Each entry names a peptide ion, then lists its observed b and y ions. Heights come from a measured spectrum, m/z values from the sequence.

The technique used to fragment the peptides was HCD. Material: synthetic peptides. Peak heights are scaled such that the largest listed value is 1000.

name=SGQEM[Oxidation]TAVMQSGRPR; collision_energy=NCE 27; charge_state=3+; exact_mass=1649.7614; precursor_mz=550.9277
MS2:
> ion 145.061: 120 b2+
> ion 273.119: 110 b3+
> ion 350.696: 20 y6++
> ion 402.162: 70 b4+
> ion 416.216: 100 y7++
> ion 465.751: 140 y8++
> ion 501.269: 260 y9++
> ion 551.793: 480 y10++
> ion 625.311: 460 y11++
> ion 689.832: 1000 y12++
> ion 753.861: 140 y13++
> ion 782.372: 70 y14++

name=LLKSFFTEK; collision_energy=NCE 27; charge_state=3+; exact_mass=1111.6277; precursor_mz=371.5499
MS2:
> ion 147.113: 340 y1+
> ion 227.175: 50 b2+
> ion 262.639: 30 y4++
> ion 276.155: 120 y2+
> ion 377.203: 420 y3+
> ion 443.737: 510 y7++
> ion 500.279: 390 y8++
> ion 524.271: 260 y4+
> ion 589.371: 50 b5+
> ion 671.340: 140 y5+
> ion 758.372: 1000 y6+
> ion 886.467: 110 y7+

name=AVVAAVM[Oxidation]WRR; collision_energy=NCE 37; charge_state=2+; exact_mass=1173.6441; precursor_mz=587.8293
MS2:
> ion 171.113: 1000 b2+
> ion 175.119: 688 y1+
> ion 270.181: 521 b3+
> ion 331.220: 21 y2+
> ion 341.218: 333 b4+
> ion 412.255: 312 b5+
> ion 453.242: 42 y7++
> ion 502.777: 83 y8++
> ion 511.324: 62 b6+
> ion 517.299: 83 y3+
> ion 552.311: 42 y9++
> ion 763.403: 42 y5+
> ion 834.440: 62 y6+
> ion 905.477: 83 y7+
> ion 1000.540: 42 b9+
> ion 1004.546: 42 y8+

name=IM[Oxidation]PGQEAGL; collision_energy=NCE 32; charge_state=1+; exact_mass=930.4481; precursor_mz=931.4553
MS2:
> ion 189.123: 20 y2+
> ion 261.127: 70 b2+
> ion 415.201: 20 b4+
> ion 517.262: 20 y5+
> ion 543.260: 20 b5+
> ion 574.283: 20 y6+
> ion 671.336: 1000 y7+
> ion 672.302: 20 b6+
> ion 743.339: 20 b7+
> ion 800.361: 10 b8+
> ion 818.371: 20 y8+

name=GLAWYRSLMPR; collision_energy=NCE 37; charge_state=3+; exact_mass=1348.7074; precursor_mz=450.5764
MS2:
> ion 171.113: 270 b2+
> ion 175.119: 320 y1+
> ion 242.150: 40 b3+
> ion 272.172: 170 y2+
> ion 380.218: 60 y6++
> ion 403.212: 80 y3+
> ion 461.750: 300 y7++
> ion 516.296: 60 y4+
> ion 554.790: 450 y8++
> ion 590.308: 1000 y9++
> ion 603.328: 280 y5+

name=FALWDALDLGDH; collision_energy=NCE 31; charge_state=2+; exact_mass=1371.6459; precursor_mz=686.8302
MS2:
> ion 156.077: 150 y1+
> ion 219.113: 1000 b2+
> ion 271.104: 90 y2+
> ion 328.125: 280 y3+
> ion 332.197: 250 b3+
> ion 441.209: 300 y4+
> ion 518.276: 80 b4+
> ion 521.235: 40 y9++
> ion 556.236: 310 y5+
> ion 633.303: 30 b5+
> ion 669.320: 240 y6+
> ion 740.357: 350 y7+
> ion 855.384: 760 y8+
> ion 1041.464: 570 y9+
> ion 1154.548: 190 y10+
> ion 1225.585: 60 y11+

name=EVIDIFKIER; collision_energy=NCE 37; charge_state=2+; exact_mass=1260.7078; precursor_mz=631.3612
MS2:
> ion 175.119: 520 y1+
> ion 229.118: 800 b2+
> ion 304.162: 140 y2+
> ion 342.202: 90 b3+
> ion 346.708: 90 y5++
> ion 403.250: 90 y6++
> ion 417.246: 230 y3+
> ion 457.229: 110 b4+
> ion 460.764: 190 y7++
> ion 517.306: 120 y8++
> ion 545.341: 430 y4+
> ion 566.840: 20 y9++
> ion 692.409: 990 y5+
> ion 805.493: 580 y6+
> ion 920.520: 1000 y7+
> ion 1033.604: 620 y8+
> ion 1132.672: 20 y9+

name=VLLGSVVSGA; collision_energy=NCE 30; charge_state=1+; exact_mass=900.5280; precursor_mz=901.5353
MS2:
> ion 213.160: 1000 b2+
> ion 326.244: 310 b3+
> ion 333.177: 381 y4+
> ion 383.265: 250 b4+
> ion 470.297: 726 b5+
> ion 519.277: 179 y6+
> ion 569.366: 226 b6+
> ion 689.383: 357 y8+

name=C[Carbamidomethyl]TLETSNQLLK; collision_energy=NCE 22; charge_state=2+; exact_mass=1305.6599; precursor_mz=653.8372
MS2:
> ion 147.113: 417 y1+
> ion 260.197: 250 y2+
> ion 262.086: 750 b2+
> ion 375.170: 417 b3+
> ion 504.212: 417 b4+
> ion 605.260: 167 b5+
> ion 615.382: 167 y5+
> ion 702.414: 500 y6+
> ion 803.462: 917 y7+
> ion 806.335: 83 b7+
> ion 932.505: 1000 y8+
> ion 1045.589: 833 y9+
> ion 1160.562: 167 b10+

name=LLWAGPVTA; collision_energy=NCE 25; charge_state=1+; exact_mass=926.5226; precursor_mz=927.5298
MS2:
> ion 191.103: 90 y2+
> ion 227.175: 40 b2+
> ion 290.171: 20 y3+
> ion 387.224: 960 y4+
> ion 413.255: 250 b3+
> ion 444.245: 1000 y5+
> ion 484.292: 340 b4+
> ion 515.282: 630 y6+
> ion 541.313: 350 b5+
> ion 638.366: 70 b6+
> ion 701.362: 710 y7+
> ion 737.434: 580 b7+
> ion 814.446: 30 y8+
> ion 838.482: 460 b8+

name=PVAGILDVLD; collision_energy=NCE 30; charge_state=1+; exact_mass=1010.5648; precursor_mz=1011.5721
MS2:
> ion 197.128: 250 b2+
> ion 247.129: 40 y2+
> ion 268.166: 290 b3+
> ion 325.187: 800 b4+
> ion 346.197: 20 y3+
> ion 438.271: 760 b5+
> ion 551.355: 320 b6+
> ion 574.308: 20 y5+
> ion 666.382: 1000 b7+
> ion 765.451: 380 b8+
> ion 815.451: 20 y8+
> ion 878.535: 90 b9+